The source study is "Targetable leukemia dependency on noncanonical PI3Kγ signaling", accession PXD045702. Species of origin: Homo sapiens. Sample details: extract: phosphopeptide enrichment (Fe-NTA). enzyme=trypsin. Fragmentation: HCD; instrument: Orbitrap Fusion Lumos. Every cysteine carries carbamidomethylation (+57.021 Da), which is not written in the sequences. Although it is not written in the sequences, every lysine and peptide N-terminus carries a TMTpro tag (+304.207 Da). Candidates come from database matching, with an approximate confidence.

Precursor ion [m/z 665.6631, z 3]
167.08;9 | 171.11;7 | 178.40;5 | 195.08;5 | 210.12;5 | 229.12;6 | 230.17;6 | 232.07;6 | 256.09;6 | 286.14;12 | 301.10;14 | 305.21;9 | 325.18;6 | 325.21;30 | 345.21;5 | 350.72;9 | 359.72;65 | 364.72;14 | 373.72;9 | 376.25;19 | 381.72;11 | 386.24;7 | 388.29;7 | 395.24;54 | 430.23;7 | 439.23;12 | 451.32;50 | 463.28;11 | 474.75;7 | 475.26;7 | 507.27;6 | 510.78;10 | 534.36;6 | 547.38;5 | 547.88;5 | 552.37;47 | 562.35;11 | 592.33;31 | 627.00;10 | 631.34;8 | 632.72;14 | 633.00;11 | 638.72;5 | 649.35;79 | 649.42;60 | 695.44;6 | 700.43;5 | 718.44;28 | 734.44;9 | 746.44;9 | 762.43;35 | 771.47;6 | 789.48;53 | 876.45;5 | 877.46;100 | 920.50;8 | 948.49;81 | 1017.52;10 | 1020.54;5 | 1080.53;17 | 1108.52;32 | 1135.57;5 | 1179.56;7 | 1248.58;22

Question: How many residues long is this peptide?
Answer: 13 residues long.

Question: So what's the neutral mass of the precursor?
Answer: A neutral mass of 1993.967 Da follows from (m/z − 1.00728) × 3.

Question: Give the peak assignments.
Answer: 451.32 = y1 | 552.37 = y2 | 649.42 = y3 | 325.21 = y3++ | 376.25 = b1 | 463.28 = b2 | 592.33 = b3 | 649.35 = b4 | 762.43 = b5 | 877.46 = b6 | 948.49 = b7 | 1108.52 = b8 | 1179.56 = b9 | 534.36 = y2-H2O | 718.44 = y4-H3PO4 | 359.72 = y4-H3PO4++ | 789.48 = y5-H3PO4 | 395.24 = y5-H3PO4++ | 475.26 = y6-H3PO4++ | 1020.54 = y7-H3PO4 | 510.78 = y7-H3PO4++ | 1135.57 = y8-H3PO4 | 631.34 = b4-H2O | 1248.58 = b10-H3PO4 | 734.44 = a5 | 920.50 = a7 | 1080.53 = a8 | 633.00 = p-H3PO4+++ | 171.11 = int GL | 229.12 = int LD | 232.07 = int AC | 286.14 = int GLD | 305.21 = cleaved tag

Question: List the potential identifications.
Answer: ASEGLDACAS[+79.9663]PTK
Probability: 0.99

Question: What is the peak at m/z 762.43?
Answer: That's b5 at m/z 762.43, in other words the first 5 residues (ASEGL), charge 1+.